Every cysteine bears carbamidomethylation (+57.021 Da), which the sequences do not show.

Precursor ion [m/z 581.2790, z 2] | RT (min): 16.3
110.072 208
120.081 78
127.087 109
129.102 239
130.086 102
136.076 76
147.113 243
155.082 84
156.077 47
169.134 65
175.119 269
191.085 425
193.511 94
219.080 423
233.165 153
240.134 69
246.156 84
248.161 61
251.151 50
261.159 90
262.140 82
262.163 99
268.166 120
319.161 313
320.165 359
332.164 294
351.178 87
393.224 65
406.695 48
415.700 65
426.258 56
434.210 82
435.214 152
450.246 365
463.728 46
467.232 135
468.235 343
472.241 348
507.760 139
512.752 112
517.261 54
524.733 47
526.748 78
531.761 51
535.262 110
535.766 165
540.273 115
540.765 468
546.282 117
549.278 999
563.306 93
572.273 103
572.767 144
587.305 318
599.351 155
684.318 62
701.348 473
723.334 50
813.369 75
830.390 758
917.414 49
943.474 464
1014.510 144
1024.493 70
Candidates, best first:
  M(+15.99)ALENHGFAR	very strong
Mods: oxidation on M1 | Formula: C49H76N16O15S | Mass error: +3.2 ppm | Bond coverage: 9 of 9 | Source protein: Inter-alpha-trypsin inhibitor heavy chain H3 (ITIH3, Q06033) | Residues: 439-448 | Order taken from the database: none
Peak labels:
m/z 110.072: imm(H)
m/z 120.081: imm(F)
m/z 155.082: b2-CH4SO
m/z 175.119: y1
m/z 191.085: a2
m/z 219.080: b2
m/z 246.156: y2
m/z 268.166: b3-CH4SO
m/z 332.164: b3
m/z 351.178: y6++
m/z 393.224: y3
m/z 406.695: y7-H2O++
m/z 415.700: y7++
m/z 450.246: y4
m/z 463.728: y8-NH3++
m/z 472.241: y8++
m/z 507.760: y9++
m/z 549.278: precursor-CH4SO++
m/z 572.273: precursor-H2O++
m/z 572.767: precursor-NH3++
m/z 587.305: y5
m/z 684.318: y6-NH3
m/z 701.348: y6
m/z 813.369: y7-NH3
m/z 830.390: y7
m/z 943.474: y8
m/z 1014.510: y9

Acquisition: The sample was taken from Homo sapiens. Recorded for this sample: material: blood plasma. Acquired with HCD fragmentation.